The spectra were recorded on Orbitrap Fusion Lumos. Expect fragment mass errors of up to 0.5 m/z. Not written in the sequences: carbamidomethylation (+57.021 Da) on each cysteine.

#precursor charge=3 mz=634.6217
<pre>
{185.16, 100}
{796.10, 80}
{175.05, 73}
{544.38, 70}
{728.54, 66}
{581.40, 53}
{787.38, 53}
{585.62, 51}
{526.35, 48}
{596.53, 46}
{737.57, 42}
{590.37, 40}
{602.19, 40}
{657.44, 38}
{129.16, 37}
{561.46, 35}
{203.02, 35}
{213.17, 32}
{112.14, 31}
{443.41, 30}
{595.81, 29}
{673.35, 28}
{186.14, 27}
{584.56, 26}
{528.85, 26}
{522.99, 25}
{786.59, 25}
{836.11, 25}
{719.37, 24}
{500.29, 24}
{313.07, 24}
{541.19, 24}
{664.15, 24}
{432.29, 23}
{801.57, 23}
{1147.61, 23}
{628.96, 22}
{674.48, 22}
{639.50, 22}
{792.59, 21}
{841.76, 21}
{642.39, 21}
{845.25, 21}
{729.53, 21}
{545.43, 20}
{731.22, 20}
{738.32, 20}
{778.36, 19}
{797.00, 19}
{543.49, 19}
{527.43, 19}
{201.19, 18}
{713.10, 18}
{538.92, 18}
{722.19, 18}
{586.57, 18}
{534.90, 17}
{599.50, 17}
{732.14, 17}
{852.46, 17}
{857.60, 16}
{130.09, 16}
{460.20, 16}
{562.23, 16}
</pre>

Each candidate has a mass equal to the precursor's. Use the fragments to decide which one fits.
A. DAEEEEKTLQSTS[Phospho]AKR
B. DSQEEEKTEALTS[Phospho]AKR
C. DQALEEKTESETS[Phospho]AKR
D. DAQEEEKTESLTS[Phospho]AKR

It's B: DSQEEEKTEALTS[Phospho]AKR. The matched b and y ions number 6 for A, 11 for B, 7 for C and 5 for D.

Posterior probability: 95%
Labelled peaks: 175.05 [y1 or a2]; 203.02 [b2]; 313.07 [b3-H2O]; 443.41 [y4-H3PO4]; 460.20 [b4]; 528.85 [y9++]; 538.92 [b9++]; 541.19 [y4]; 596.53 [y15+++]; 602.19 [parent-H3PO4+++]; 628.96 [parent-H2O+++]; 642.39 [y5]; 657.44 [y11++ or y6-H3PO4]; 722.19 [y12++]; 728.54 [y7-H3PO4]; 729.53 [y7-H3PO4 M+1]; 737.57 [y13-H3PO4++]; 786.59 [y13++]; 801.57 [y14-H3PO4++]; 1147.61 [b10]